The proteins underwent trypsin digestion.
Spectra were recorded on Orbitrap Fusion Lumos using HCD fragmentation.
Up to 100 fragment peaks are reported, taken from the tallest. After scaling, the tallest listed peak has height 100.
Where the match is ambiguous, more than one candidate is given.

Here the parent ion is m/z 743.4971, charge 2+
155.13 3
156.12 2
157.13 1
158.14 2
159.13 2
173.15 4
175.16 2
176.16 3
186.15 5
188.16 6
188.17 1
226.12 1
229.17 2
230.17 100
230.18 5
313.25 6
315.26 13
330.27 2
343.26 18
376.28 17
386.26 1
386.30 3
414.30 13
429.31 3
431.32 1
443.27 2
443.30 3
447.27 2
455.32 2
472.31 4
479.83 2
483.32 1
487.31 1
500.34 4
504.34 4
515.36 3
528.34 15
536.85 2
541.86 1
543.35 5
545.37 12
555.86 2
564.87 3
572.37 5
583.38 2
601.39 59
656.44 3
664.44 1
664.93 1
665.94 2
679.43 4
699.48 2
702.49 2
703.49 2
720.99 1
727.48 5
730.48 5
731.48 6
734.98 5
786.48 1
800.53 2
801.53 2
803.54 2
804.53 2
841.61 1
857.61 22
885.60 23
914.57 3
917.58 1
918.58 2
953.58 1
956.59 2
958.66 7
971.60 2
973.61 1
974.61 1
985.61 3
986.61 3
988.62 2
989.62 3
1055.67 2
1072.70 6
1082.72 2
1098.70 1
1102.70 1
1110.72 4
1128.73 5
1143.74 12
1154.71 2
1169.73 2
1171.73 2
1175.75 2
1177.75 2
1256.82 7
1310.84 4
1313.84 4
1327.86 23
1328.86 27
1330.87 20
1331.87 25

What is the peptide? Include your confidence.
1) (tmt)-LANK(tmt)PQK(tmt) [0.99]

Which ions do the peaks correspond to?
m/z 230.17: whole tag
m/z 601.39: y3
m/z 885.60: b4
m/z 857.61: a4
m/z 343.26: b1
m/z 376.28: y1
m/z 528.34: b3
m/z 315.26: a1
m/z 414.30: b2
m/z 1143.74: y6
m/z 958.66: y4
m/z 1072.70: y5
m/z 734.98: p-17^2+
m/z 572.37: y6^2+
m/z 543.35: internal ANK(tmt)
m/z 504.34: y2
m/z 500.34: a3
m/z 1110.72: b6
m/z 386.30: a2
m/z 443.30: b4^2+
m/z 479.83: y4^2+
m/z 1082.72: a6
m/z 536.85: y5^2+
m/z 583.38: y3-18
m/z 555.86: b6^2+
m/z 1055.67: y5-17
m/z 487.31: y2-17
m/z 483.32: b5-17^2+

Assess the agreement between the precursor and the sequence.
Calculation gives m/z 743.4896, hence an error of +10.0 ppm.

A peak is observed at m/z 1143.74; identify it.
It is y6 at m/z 1143.74: the last 6 residues (ANKPQK), charge 1+.

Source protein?
Large ribosomal subunit protein uL3 (rplC, Q250N2), residues 63 to 69.